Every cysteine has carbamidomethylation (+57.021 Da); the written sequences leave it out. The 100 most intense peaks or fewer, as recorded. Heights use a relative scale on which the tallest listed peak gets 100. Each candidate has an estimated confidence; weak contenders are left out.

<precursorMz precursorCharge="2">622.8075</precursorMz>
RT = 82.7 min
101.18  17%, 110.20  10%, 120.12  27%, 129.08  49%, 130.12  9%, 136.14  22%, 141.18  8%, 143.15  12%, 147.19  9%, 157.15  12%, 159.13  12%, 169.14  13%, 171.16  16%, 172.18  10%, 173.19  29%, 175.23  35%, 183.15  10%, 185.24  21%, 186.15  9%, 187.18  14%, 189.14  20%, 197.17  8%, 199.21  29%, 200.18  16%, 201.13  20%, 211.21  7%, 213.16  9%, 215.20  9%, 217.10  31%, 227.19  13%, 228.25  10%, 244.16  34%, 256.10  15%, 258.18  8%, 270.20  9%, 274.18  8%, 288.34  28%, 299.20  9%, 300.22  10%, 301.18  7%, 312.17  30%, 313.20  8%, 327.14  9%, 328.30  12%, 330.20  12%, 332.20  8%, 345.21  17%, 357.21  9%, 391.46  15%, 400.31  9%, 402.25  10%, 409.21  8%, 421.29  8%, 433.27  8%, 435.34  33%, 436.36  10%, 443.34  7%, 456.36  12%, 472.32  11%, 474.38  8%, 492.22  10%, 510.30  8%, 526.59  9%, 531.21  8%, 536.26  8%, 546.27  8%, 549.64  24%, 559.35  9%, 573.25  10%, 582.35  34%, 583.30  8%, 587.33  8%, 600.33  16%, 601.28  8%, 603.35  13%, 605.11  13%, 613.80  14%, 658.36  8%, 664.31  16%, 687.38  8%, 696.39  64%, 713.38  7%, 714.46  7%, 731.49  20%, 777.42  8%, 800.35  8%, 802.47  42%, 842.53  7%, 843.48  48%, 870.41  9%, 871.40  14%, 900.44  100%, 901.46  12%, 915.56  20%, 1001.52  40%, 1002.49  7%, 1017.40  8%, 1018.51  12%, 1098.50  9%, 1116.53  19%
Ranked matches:
1) GADTGFNFFLR: 99%
Mods: none | Chemical formula: C58H81N15O16 | Theoretical neutral mass: 1243.5986 Da | Matched intensity: 40% | Cleavages seen: 9 of 10 | Source protein: Putative DNA-directed RNA polymerase beta subunit 4 (SPN3US_0240, G5DEY3) | Residues: 114-124 | Protein's organism: Salmonella phage | Neutral mass: 1243.600 Da | Stretches of unproven order: G1-A2
Annotation: 900.44 [y_7], 696.39 [y_5], 129.08 [b_2], 843.48 [y_6], 1001.52 [y_8], 175.23 [y_1], 244.16 [b_3], 582.35 [y_4], 435.34 [y_3], 288.34 [y_2], 120.12 [Imm-F], 1116.53 [y_9], 101.18 [a_2], 345.21 [b_4], 613.80 [precursor-H2O++], 901.46 [y_7 M+1], 157.15 [y_1-H2O], 436.36 [y_3 M+1], 402.25 [b_5], 327.14 [b_4-H2O], 270.20 [y_2-H2O], 583.30 [y_4 M+1], 531.21 [b_6-H2O], 1002.49 [y_8 M+1]

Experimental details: Sampled organism(s): Salmonella phage SPN3US. Sample details: material: cells; medium: M9CA medium with glucose. The digesting enzyme was trypsin. Instrument | Orbitrap Fusion Lumos. Fragments were measured at unit resolution, so match them within 0.5 m/z.